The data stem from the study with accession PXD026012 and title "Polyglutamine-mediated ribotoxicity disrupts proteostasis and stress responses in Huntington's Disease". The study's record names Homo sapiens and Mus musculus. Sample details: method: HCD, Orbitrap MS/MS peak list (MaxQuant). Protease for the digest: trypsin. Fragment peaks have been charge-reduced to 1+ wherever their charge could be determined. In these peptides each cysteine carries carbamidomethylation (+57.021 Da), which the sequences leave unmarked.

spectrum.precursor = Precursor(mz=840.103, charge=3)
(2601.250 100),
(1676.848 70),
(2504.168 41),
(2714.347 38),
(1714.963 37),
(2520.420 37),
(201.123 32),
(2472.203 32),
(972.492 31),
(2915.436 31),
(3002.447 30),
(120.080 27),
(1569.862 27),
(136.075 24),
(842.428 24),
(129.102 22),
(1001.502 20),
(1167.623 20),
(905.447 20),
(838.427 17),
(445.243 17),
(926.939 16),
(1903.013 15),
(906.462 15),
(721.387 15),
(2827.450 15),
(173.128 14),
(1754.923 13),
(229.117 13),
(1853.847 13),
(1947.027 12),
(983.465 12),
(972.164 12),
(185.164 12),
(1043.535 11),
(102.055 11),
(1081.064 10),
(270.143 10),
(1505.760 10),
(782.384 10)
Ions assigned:
721.387	y7
1714.963	y17
1081.064	y21++
229.117	b2
129.102	y1-H2O
201.123	a2
102.055	immonium E
120.080	immonium F
Assignment: DLEEESTPIVKLGDASIAAPFTSK
ID confidence: 0.60